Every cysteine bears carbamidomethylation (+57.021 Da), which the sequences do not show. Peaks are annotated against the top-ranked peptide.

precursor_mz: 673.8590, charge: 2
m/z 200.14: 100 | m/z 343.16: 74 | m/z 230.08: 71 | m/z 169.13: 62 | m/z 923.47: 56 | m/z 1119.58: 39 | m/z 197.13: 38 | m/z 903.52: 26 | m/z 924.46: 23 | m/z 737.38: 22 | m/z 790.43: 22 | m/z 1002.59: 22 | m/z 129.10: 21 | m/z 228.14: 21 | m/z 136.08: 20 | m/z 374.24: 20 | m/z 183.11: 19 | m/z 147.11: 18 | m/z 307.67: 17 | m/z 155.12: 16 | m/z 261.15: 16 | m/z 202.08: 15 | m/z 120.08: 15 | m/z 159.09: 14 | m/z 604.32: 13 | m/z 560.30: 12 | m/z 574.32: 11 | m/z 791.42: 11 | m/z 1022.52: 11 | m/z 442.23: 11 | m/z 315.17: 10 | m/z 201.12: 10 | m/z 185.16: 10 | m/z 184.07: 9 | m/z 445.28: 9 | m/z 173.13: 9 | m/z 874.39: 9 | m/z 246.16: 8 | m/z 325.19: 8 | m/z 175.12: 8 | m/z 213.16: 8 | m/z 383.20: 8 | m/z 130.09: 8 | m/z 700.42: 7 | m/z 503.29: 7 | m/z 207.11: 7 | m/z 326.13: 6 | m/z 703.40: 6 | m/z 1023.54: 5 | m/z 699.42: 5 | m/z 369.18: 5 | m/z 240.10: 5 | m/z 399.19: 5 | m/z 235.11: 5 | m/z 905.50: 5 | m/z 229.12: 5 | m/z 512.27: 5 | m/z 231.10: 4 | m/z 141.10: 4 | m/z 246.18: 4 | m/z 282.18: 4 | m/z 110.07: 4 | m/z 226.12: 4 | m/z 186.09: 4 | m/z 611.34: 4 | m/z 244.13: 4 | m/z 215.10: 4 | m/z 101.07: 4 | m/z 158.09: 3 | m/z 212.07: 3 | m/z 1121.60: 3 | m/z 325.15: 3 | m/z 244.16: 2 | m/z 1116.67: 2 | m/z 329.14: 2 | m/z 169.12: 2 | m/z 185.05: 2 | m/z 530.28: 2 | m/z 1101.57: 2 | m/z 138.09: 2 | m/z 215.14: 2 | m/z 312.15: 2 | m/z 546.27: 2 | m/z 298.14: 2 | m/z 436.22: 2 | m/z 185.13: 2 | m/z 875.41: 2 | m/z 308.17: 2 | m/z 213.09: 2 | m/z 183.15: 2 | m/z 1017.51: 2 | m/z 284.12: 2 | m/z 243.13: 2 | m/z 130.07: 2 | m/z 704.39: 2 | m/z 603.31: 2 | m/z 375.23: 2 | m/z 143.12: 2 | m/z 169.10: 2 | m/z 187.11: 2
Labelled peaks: 129.10 is y1-H2O, 130.09 is y1-NH3, 136.08 is imm(Y), 147.11 is y1, 159.09 is imm(W), 200.14 is a2, 228.14 is b2, 246.18 is y2, 325.19 is b3, 329.14 is internal EAGA, 374.24 is y4, 383.20 is internal PVW, 445.28 is y5, 546.27 is internal PVWY, 560.30 is y10^2+, 574.32 is y6, 737.38 is y7, 923.47 is y8, 1022.52 is y9, 1101.57 is y10-H2O, 1119.58 is y10
Candidate peptides: {"NLPVWYEAGAVK": 0.99}
Precursor mass error: +0.3 ppm
Bond coverage: 9 of 11
Measured neutral mass: 1345.703 Da
Residues the ladder does not order: N1-L2, G9-A10

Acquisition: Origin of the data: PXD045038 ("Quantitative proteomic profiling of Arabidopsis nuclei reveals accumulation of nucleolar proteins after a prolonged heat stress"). The biological source of the sample is Arabidopsis thaliana. Recorded for this sample: strain: Col-0; material: seedling nuclei; time: 15-day-old seedlings; medium: MS medium with 1% sucrose; extract: nuclear protein extract. Protein cleavage by trypsin. Spectra from Q Exactive Plus.